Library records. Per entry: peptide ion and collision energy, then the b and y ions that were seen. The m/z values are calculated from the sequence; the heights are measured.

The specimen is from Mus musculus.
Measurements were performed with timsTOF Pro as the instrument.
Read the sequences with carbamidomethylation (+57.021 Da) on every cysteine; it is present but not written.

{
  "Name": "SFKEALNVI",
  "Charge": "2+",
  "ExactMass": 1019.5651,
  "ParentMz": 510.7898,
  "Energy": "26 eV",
  "peak_mz": [363.203, 492.245, 563.282, 658.377, 676.366, 786.472, 790.409, 889.478],
  "rel": [296, 317, 264, 151, 518, 440, 1000, 514],
  "assignment": ["b3", "b4", "b5", "y6", "b6", "y7", "b7", "b8"]
}

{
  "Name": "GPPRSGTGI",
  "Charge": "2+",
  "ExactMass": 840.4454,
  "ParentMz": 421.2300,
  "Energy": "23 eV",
  "peak_mz": [347.193, 408.235, 434.225, 495.267, 552.289, 590.326, 653.337, 687.378, 710.358],
  "rel": [160, 210, 76, 62, 128, 88, 224, 1000, 311],
  "assignment": ["y4", "b4", "y5", "b5", "b6", "y6", "b7", "y7", "b8"]
}

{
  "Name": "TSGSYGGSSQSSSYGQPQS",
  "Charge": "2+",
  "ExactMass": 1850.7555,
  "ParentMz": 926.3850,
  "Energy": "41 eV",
  "peak_mz": [331.161, 333.140, 459.220, 496.204, 516.241, 553.225, 610.247, 679.305, 697.279, 766.337, 784.311, 853.369, 912.369, 940.401, 999.401, 1068.459],
  "rel": [1000, 199, 97, 228, 413, 262, 209, 301, 277, 252, 301, 97, 223, 233, 583, 219],
  "assignment": ["y3", "b4", "y4", "b5", "y5", "b6", "b7", "y6", "b8", "y7", "b9", "y8", "b10", "y9", "b11", "y10"]
}

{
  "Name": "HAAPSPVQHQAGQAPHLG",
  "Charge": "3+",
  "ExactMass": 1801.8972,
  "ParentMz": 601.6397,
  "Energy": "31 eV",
  "peak_mz": [423.235, 655.323, 660.346, 679.352, 690.842, 762.389, 788.405, 797.908, 878.448, 1015.507],
  "rel": [566, 675, 988, 374, 626, 639, 506, 1000, 747, 120],
  "assignment": ["y4", "b13++", "b7", "y7", "b14++", "y15++", "b8", "y16++", "y9", "y10"]
}

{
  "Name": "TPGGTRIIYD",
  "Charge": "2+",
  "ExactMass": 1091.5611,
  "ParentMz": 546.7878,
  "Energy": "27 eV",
  "peak_mz": [297.108, 313.151, 410.192, 414.198, 570.299, 679.377, 683.383, 780.425, 796.468, 837.446, 894.468, 959.531, 991.521],
  "rel": [920, 552, 784, 72, 416, 384, 488, 472, 1000, 424, 984, 336, 968],
  "assignment": ["y2", "b4", "y3", "b5", "b6", "y5", "b7", "y6", "b8", "y7", "y8", "b9", "y9"]
}

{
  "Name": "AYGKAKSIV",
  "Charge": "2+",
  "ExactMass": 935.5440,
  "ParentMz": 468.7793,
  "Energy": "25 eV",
  "peak_mz": [318.202, 420.224, 446.297, 491.261, 517.334, 619.356, 645.429, 702.451, 706.388, 819.472, 865.514],
  "rel": [317, 285, 64, 260, 446, 228, 131, 1000, 269, 272, 128],
  "assignment": ["y3", "b4", "y4", "b5", "y5", "b6", "y6", "y7", "b7", "b8", "y8"]
}

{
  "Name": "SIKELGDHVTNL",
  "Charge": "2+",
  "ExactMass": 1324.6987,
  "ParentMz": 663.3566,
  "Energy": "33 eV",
  "peak_mz": [347.193, 458.261, 571.345, 583.320, 628.366, 698.347, 743.393, 755.368, 868.452, 880.452, 979.521, 997.495, 1080.568],
  "rel": [702, 535, 368, 763, 421, 272, 631, 307, 412, 228, 1000, 807, 535],
  "assignment": ["y3", "b4", "b5", "y5", "b6", "y6", "b7", "y7", "y8", "b8", "b9", "y9", "b10"]
}

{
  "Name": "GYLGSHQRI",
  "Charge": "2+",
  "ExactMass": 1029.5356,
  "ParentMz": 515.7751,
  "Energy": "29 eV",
  "peak_mz": [334.176, 391.198, 416.262, 478.230, 553.320, 615.289, 640.353, 697.374, 743.347, 810.458, 899.448],
  "rel": [188, 76, 142, 140, 356, 120, 248, 1000, 129, 649, 80],
  "assignment": ["b3", "b4", "y3", "b5", "y4", "b6", "y5", "y6", "b7", "y7", "b8"]
}

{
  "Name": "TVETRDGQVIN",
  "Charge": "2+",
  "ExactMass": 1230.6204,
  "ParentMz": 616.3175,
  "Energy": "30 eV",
  "peak_mz": [330.166, 530.293, 587.315, 702.342, 759.363, 887.422, 902.469, 986.490, 1031.512, 1099.574],
  "rel": [517, 75, 533, 375, 350, 417, 317, 1000, 700, 417],
  "assignment": ["b3", "y5", "b5", "b6", "b7", "b8", "y8", "b9", "y9", "b10"]
}

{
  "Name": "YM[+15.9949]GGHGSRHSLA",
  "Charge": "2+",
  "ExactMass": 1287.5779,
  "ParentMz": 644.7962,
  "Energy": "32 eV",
  "peak_mz": [311.106, 368.127, 427.230, 562.208, 583.331, 670.363, 706.261, 727.385, 862.362, 864.443, 921.465, 978.486],
  "rel": [452, 548, 688, 817, 344, 365, 333, 688, 409, 742, 441, 1000],
  "assignment": ["b2", "b3", "y4", "b5", "y5", "y6", "b7", "y7", "b8", "y8", "y9", "y10"]
}

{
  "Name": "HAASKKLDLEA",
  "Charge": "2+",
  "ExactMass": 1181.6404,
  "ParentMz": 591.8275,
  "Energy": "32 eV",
  "peak_mz": [332.182, 367.172, 623.362, 688.388, 736.446, 851.473, 903.515, 964.557, 974.552, 1045.589],
  "rel": [248, 288, 471, 314, 327, 1000, 248, 314, 235, 268],
  "assignment": ["y3", "b4", "b6", "y6", "b7", "b8", "y8", "b9", "y9", "y10"]
}

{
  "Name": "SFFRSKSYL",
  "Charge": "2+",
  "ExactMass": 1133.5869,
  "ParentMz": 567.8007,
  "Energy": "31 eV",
  "peak_mz": [295.165, 382.197, 510.292, 538.277, 597.324, 625.309, 753.404, 753.425, 840.436, 900.494, 1003.500],
  "rel": [284, 224, 180, 169, 459, 235, 1000, 120, 771, 350, 126],
  "assignment": ["y2", "y3", "y4", "b4", "y5", "b5", "b6", "y6", "b7", "y7", "b8"]
}

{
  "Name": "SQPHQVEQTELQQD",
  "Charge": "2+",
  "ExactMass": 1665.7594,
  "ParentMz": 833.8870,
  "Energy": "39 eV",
  "peak_mz": [390.162, 503.246, 578.268, 632.289, 677.337, 733.336, 806.379, 861.395, 934.438, 1035.485],
  "rel": [544, 922, 278, 767, 1000, 567, 111, 678, 522, 111],
  "assignment": ["y3", "y4", "b5", "y5", "b6", "y6", "b7", "y7", "b8", "b9"]
}

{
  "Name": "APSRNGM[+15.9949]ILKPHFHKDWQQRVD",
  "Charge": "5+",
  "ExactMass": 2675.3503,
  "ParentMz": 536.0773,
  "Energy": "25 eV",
  "peak_mz": [422.211, 517.273, 537.770, 606.299, 645.331, 679.834, 730.330, 748.363, 796.889, 831.411, 843.414, 860.937, 917.479, 946.438, 1074.533],
  "rel": [452, 387, 882, 817, 559, 946, 559, 624, 731, 936, 548, 1000, 538, 441, 441],
  "assignment": ["b8++", "y4", "y8++", "y9++", "y5", "y10++", "b7", "y11++", "y12++", "y6", "b8", "y13++", "y14++", "y7", "y8"]
}